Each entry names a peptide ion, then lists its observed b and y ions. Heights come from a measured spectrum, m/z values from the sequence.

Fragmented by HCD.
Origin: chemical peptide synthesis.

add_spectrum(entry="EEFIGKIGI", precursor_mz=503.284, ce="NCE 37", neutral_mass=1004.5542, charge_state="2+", mz=[132.102,189.123,259.092,300.708,302.207,374.242,406.161,430.302,487.324,600.408,747.476], intensity=[93,135,460,24,223,42,52,159,999,218,62], annotation=["y1","y2","b2","y6^2","y3","y7^2","b3","y4","y5","y6","y7"])

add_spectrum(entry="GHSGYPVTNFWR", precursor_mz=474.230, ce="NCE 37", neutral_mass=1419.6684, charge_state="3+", mz=[175.119,195.088,282.120,300.132,339.141,361.198,502.204,508.267,599.257,622.310,698.326,723.357,822.426], intensity=[355,322,85,117,141,158,999,220,45,342,61,777,66], annotation=["y1","b2","b3","b6^2","b4","y2","b5","y3","b6","y4","b7","y5","y6"])

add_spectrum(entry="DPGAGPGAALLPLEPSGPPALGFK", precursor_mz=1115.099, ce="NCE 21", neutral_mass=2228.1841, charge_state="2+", mz=[147.113,270.108,294.181,341.146,351.203,398.167,464.287,495.220,552.241,623.278,632.377,694.315,729.429,786.451,807.400,916.519,920.484,945.030,970.536,980.549,1009.060,1017.536,1057.586,1099.578,1130.620,1212.662,1259.663,1309.715,1422.799,1500.769,1535.883,1606.920,1677.957,1832.032,1878.996,1889.053], intensity=[7,6,8,21,45,39,22,11,18,148,9,166,48,26,251,160,993,204,328,28,172,12,54,75,47,12,202,999,208,17,101,89,11,15,16,10], annotation=["y1","b3","y2","b4","y3","b5","y4","b6","b7","b8","y6","b9","y7","y8","b10","y19^2","b11","y20^2","y10","y21^2","y22^2","b12","y23^2","y11","b13","y12","b14","y13","y14","b17","y15","y16","y17","y19","b21","y20"])

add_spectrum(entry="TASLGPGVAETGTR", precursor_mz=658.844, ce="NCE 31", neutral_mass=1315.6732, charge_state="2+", mz=[173.092,175.119,260.124,333.188,367.196,373.208,430.230,434.236,444.233,472.743,529.285,563.278,634.315,733.384,790.405,887.458,944.480,1057.564,1144.596], intensity=[377,153,376,36,51,54,67,129,484,270,75,139,645,139,155,998,999,106,109], annotation=["b2","y1","b3","y3","y7^2","b4","b5","y4","y9^2","y10^2","y11^2","y5","y6","y7","y8","y9","y10","y11","y12"])

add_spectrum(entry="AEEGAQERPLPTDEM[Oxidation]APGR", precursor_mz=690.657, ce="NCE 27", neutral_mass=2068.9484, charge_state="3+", mz=[175.119,201.087,329.193,330.130,387.151,400.230,436.199,495.221,541.267,547.266,586.247,676.308,678.340,742.862,791.335,806.891,842.410,870.920,892.383,935.442,989.436,1081.527,1199.573], intensity=[84,598,101,118,47,127,41,388,62,55,54,148,178,185,82,410,328,999,76,816,196,91,54], annotation=["y1","b2","y3","b3","b4","y4","b8^2","y9^2","b10^2","y5","b6","y6","y12^2","y13^2","y7","y14^2","y15^2","y16^2","y8","y17^2","y9","b10","y11"])

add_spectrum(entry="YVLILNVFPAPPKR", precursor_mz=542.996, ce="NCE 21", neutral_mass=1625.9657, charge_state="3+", mz=[175.119,249.163,263.139,333.208,376.223,406.742,456.277,489.307,497.319,513.298,569.840,602.391,626.382,665.409,682.924,716.434,732.458,812.478,815.503], intensity=[7,7,278,48,90,41,20,37,28,69,258,7,207,186,999,6,42,45,50], annotation=["y1","y4^2","b2","y6^2","b3","y7^2","y8^2","b4","y4","y9^2","y10^2","b5","y11^2","y6","y12^2","b6","y13^2","y7","b7"])

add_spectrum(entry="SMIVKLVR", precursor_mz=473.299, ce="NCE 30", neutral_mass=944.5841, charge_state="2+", mz=[175.119,219.080,258.187,274.187,307.721,332.164,364.263,387.271,429.783,431.232,515.366,614.435,672.411,727.519,771.480,858.559], intensity=[149,601,38,70,92,311,370,227,156,34,677,999,21,704,8,16], annotation=["y1","b2","y4^2","y2","y5^2","b3","y6^2","y3","y7^2","b4","y4","y5","b6","y6","b7","y7"])

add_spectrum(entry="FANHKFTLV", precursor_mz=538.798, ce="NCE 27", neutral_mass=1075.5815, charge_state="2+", mz=[118.086,219.113,231.170,332.218,333.156,372.724,423.716,429.745,465.264,470.215,480.259,598.310,607.381,744.440,745.378,846.426,858.483,929.520,959.510], intensity=[132,176,227,22,37,27,162,309,229,66,999,89,98,133,139,232,184,24,106], annotation=["y1","b2","y2","y3","b3","y6^2","b7^2","y7^2","y8^2","b4","b8^2","b5","y5","y6","b6","b7","y7","y8","b8"])